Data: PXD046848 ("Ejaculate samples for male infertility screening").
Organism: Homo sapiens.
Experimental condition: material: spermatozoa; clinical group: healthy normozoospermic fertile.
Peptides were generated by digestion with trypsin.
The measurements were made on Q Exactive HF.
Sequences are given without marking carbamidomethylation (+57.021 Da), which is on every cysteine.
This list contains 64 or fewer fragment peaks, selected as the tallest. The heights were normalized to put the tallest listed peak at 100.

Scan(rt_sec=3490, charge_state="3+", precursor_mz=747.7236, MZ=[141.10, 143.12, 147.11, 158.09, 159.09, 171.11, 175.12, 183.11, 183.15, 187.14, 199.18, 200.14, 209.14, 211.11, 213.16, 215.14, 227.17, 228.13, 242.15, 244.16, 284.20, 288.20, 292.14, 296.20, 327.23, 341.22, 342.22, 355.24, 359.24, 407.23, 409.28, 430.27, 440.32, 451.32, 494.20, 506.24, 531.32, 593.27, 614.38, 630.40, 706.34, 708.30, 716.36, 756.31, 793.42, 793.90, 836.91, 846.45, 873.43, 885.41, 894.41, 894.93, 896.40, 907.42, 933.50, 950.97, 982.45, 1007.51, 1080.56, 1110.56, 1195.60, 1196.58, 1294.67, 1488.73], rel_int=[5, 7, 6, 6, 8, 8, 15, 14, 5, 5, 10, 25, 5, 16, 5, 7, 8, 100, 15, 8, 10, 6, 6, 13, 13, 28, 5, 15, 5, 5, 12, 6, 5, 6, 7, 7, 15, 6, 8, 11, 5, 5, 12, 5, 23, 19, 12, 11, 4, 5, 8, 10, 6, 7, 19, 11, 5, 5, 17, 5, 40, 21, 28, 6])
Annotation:
- y1-NH3, 158.09
- y1, 175.12
- int. LI-CO, 199.18
- a2, 200.14
- b2-NH3, 211.11
- int. LI, 227.17
- b2, 228.13
- y2, 288.20
- int. PGH, 292.14
- b3, 341.22
- y3-NH3, 342.22
- y3, 359.24
- y4, 430.27
- y5, 531.32
- y6, 630.40
- y13(2+), 716.36
- b8-NH3, 793.42
- y16(2+), 836.91
- y8, 846.45
- y17-H2O(2+), 885.41
- y17(2+), 894.41
- y9, 933.50
- y18(2+), 950.97
- y19(2+), 1007.51
- y10, 1080.56
- y11, 1195.60
- y12, 1294.67
- y14, 1488.73
Sequence: INLIDSPGHVDFSSEVTAALR
Reliability: 99%
Mods: none
Formula: C98H157N27O33
Calculated monoisotopic mass: 2240.1437 Da
Precursor mass error: +2.3 ppm
Intensity explained: 61%
Backbone bonds with an ion: 17 of 20
Protein's organism: Homo sapiens
Observed mass: 2240.149 Da